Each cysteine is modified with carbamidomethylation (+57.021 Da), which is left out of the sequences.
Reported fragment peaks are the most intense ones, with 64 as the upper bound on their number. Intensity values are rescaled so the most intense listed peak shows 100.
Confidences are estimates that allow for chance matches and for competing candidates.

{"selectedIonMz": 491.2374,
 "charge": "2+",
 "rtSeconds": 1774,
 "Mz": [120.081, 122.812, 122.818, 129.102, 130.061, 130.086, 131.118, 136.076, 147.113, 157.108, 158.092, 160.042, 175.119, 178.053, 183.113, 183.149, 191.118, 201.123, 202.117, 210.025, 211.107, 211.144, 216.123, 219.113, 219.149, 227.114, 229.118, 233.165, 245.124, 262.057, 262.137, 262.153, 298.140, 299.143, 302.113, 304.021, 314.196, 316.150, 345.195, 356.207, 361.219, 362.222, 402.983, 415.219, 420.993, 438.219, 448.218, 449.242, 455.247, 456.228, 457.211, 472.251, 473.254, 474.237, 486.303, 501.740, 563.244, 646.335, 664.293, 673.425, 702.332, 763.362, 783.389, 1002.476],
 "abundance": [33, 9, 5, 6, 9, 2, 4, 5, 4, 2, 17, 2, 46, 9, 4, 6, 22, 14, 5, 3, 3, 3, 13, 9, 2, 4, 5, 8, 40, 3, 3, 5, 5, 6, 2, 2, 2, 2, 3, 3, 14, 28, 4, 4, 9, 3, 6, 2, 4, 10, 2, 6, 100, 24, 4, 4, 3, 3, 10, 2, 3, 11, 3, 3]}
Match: AFVTDWDK (almost certain, 99%)
PTMs: none
Error: -0.1 ppm
Fragment annotation:
ion	m/z
imm F	120.081
y1-18	129.102
y1-17	130.086
y1	147.113
a2	191.118
b2	219.113
y2	262.137
y3	448.218
y4	563.244
y5	664.293
y6	763.362

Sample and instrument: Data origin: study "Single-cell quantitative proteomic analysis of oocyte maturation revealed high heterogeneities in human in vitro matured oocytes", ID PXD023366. The specimen is from Homo sapiens. Conditions of this sample: material: oocyte (single cell); time: germinal vesicle stage; treatment: none (immature). The enzyme used for digestion was trypsin. How were the spectra acquired? On Q Exactive HF, using HCD.